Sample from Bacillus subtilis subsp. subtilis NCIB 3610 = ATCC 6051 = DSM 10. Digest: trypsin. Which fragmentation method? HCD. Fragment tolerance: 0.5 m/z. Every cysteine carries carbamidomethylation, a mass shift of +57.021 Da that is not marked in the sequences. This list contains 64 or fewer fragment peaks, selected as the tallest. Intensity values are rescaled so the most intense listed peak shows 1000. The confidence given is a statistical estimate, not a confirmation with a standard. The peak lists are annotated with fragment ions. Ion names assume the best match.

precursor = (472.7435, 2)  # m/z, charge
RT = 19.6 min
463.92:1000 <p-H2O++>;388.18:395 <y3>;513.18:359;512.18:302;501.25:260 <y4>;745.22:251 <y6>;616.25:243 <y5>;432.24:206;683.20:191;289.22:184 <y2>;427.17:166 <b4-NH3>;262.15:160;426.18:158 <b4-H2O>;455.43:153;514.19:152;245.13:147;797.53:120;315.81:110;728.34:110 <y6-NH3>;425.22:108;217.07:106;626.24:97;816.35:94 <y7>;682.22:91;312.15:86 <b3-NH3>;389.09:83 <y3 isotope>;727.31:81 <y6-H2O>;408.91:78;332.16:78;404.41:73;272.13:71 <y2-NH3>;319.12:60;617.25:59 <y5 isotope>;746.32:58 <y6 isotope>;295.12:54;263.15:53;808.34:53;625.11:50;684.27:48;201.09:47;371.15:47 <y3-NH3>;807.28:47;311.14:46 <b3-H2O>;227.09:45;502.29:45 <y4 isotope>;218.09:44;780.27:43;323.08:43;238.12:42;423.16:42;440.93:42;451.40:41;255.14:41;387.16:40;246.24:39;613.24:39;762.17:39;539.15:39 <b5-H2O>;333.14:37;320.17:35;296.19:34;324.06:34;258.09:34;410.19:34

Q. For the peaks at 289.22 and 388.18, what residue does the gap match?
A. The observed gap, 98.96, agrees with the residue mass of valine (V), 99.07.

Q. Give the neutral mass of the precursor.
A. By the relation M = (m/z − 1.00728) × 2, M is 943.472 Da.

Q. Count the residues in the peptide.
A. Peptide length = 8 residues.

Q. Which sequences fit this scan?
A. QAEDIVNR (near certain)